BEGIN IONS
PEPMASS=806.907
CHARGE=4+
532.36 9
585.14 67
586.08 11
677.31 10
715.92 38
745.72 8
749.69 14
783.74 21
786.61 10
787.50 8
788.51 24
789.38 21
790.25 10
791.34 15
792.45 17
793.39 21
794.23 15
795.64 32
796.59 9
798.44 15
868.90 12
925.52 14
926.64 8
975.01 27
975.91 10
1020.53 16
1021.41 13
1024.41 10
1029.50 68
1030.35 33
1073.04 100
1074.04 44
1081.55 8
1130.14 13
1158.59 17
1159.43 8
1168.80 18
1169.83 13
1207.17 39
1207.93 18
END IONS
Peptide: none found
Measured neutral mass: 3223.599 Da

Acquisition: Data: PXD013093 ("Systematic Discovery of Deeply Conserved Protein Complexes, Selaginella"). The sample derives from Selaginella moellendorffii. Sample details: run type: fraction series; material: green tissue; extract: native protein extract, size exclusion chromatography; fraction: SEC fraction 23. Protein cleavage by trypsin. Which instrument? Orbitrap Fusion Lumos. Fragment m/z values are accurate only to about 0.5.